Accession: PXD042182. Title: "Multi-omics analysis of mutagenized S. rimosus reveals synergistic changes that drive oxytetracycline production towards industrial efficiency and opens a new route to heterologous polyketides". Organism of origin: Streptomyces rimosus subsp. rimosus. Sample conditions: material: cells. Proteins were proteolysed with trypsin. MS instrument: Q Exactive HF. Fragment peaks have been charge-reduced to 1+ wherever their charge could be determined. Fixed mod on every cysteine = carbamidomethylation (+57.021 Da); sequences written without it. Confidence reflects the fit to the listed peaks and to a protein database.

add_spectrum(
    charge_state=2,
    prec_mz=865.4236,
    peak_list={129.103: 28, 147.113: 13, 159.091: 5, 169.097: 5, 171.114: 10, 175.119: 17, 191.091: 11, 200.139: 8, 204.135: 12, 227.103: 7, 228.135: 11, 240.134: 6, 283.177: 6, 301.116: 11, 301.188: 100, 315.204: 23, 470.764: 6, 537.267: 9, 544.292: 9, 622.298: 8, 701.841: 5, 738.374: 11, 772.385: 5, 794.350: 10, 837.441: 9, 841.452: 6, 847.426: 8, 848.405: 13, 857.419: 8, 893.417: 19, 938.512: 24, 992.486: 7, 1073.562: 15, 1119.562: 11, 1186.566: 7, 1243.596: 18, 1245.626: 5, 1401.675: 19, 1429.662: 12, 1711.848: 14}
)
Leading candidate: GENLNEHVVGHGWPGK
Confidence: 99%
Other contenders: none in contention
Mods: none
Formula: C76H112N24O23
Theoretical neutral mass: 1728.8332 Da
Explained intensity: 65%
Cleavages seen: 11 of 15
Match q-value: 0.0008
Source protein: F420-dependent glucose-6-phosphate dehydrogenase (fgd2, A0ABY3YS27)
Protein positions: 106-121
Neutral mass: 1728.833 Da
Specificity: one end was not made by the enzyme
Explained peaks:
- y1, 147.113
- y2, 204.135
- y3, 301.188
- y5, 544.292
- y7, 738.374
- y8, 837.441
- y10, 1073.562
- y14++, 772.385
- b3, 301.116
- b7, 794.350
- b8, 893.417
- b9, 992.486
- b11, 1186.566
- b12, 1243.596
- b12++, 622.298
- b13, 1429.662
- y1-H2O, 129.103
- y3-H2O, 283.177
- a13, 1401.675
- internal NL-CO, 200.139
- internal NL, 228.135
- imm W, 159.091